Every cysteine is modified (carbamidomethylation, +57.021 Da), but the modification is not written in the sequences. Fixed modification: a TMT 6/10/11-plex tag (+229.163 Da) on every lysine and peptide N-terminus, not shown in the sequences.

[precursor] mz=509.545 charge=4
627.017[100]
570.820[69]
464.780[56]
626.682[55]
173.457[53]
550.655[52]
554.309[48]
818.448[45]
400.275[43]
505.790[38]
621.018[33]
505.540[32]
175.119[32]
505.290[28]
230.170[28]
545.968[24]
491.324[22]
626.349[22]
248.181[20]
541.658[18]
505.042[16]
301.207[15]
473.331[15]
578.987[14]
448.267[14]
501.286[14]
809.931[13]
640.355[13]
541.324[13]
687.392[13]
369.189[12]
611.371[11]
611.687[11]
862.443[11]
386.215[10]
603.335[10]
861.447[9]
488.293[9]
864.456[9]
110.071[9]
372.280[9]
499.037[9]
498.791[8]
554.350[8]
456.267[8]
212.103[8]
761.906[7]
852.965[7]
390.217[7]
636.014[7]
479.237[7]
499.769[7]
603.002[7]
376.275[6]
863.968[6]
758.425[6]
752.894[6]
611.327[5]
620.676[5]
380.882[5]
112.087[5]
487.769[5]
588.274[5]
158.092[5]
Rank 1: AVPGGQRPDNAKPNR (firm, 99%)
Monoisotopic mass: 2034.1488 Da
Share of listed intensity explained: 58%
Bonds covered: 9 of 14
Protein match: Solute carrier family 38 member 10 (SLC38A10, Q9HBR0)
Taxon: Homo sapiens
Peak annotations:
627.017[100] ?
570.820[69] y8²⁺
464.780[56] y6²⁺
626.682[55] ?
173.457[53] ?
550.655[52] b12³⁺
554.309[48] b9²⁺
818.448[45] y13²⁺
400.275[43] b2
505.790[38] precursor-NH3⁴⁺+2i
621.018[33] b14³⁺
505.540[32] precursor-NH3⁴⁺+i
175.119[32] y1
505.290[28] precursor-NH3⁴⁺
230.170[28] cleaved tag
545.968[24] y13³⁺
491.324[22] ?
626.349[22] ?
248.181[20] ?
541.658[18] ?
505.042[16] precursor-H2O⁴⁺
301.207[15] b1
473.331[15] ?
578.987[14] y14³⁺
448.267[14] b7²⁺
501.286[14] ?
809.931[13] y13-NH3²⁺
640.355[13] y9-NH3²⁺
541.324[13] ?
687.392[13] ?
369.189[12] y3-NH3
611.371[11] b5
611.687[11] ?
862.443[11] ?
386.215[10] y3
603.335[10] ?
861.447[9] ?
488.293[9] ?
864.456[9] ?
110.071[9] ?
372.280[9] a2
499.037[9] ?
498.791[8] ?
554.350[8] b4
456.267[8] y6-NH3²⁺
212.103[8] internal PN
761.906[7] ?
852.965[7] ?
390.217[7] ?
636.014[7] ?
479.237[7] ?
499.769[7] ?
603.002[7] ?
376.275[6] ?
863.968[6] ?
758.425[6] ?
752.894[6] ?
611.327[5] b10²⁺
620.676[5] ?
380.882[5] y8³⁺
112.087[5] imm(R-NH3)
487.769[5] ?
588.274[5] ?
158.092[5] y1-NH3

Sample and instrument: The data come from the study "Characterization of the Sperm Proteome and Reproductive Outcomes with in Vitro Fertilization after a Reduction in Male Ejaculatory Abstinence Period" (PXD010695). The biological material was derived from Homo sapiens. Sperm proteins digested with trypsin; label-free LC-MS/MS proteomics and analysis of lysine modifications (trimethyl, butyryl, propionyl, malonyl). Digest: trypsin. The peptide ions were fragmented by HCD; the mass spectrometer was Orbitrap Fusion.